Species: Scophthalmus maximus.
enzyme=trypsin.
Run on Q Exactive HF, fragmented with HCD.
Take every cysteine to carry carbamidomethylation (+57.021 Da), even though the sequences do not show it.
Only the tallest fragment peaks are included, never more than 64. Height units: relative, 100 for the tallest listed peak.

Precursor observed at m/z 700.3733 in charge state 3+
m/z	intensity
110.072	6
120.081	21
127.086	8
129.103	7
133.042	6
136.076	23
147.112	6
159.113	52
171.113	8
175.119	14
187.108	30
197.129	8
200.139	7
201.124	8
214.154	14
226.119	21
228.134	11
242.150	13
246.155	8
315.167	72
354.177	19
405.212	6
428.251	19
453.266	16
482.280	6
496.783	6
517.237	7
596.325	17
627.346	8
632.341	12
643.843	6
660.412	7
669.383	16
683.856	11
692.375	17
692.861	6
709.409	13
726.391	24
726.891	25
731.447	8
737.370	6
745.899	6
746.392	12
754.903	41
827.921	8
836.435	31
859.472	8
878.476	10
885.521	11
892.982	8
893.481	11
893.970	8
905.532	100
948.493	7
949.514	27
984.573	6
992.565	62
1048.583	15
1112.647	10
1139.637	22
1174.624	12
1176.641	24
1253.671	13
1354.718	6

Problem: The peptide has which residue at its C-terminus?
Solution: Arginine [R].

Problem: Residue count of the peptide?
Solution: Its length is 19 residues.

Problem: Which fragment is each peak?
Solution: [(905.532, "y8"), (315.167, "b3"), (992.565, "y9"), (159.113, "a2"), (754.903, "y14^2"), (836.435, "y15^2"), (187.108, "b2"), (726.891, "y13^2 iso1"), (726.391, "y13^2"), (136.076, "Imm-Y"), (1139.637, "y10"), (120.081, "Imm-F"), (428.251, "b4"), (692.375, "y6-NH3"), (596.325, "y5"), (453.266, "y8^2"), (214.154, "QL-CO internal"), (175.119, "y1"), (242.150, "QL internal"), (709.409, "y6"), (1253.671, "y11"), (746.392, "y14-NH3^2"), (893.481, "y16^2 iso1"), (228.134, "VQ internal"), (892.982, "y16^2"), (246.155, "y2"), (627.346, "y11^2"), (197.129, "PV internal"), (171.113, "VA internal"), (827.921, "y15-NH3^2"), (200.139, "VQ-CO internal"), (948.493, "y17-NH3^2"), (745.899, "y14-H2O^2"), (110.072, "Imm-H"), (482.280, "y4"), (1354.718, "y12"), (405.212, "QLY internal"), (496.783, "y9^2")]

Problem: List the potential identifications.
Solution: SVQLYGPTNFSPVINHVAR (almost certain, 99%)

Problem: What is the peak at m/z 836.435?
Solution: Ion: y15^2. m/z: 836.435. Corresponds to the last 15 residues (YGPTNFSPVINHVAR), charge 2+.

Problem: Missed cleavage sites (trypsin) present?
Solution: None.

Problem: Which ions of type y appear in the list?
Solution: y1, y2, y4, y5, y6, y8, y9, y10, y11, y12, y13, y14, y15 and y16.

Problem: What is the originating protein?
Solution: Copine-8 (F2P81_018721, A0A6A4S334), residues 941 to 959 (other genes whose proteins hold it: 2).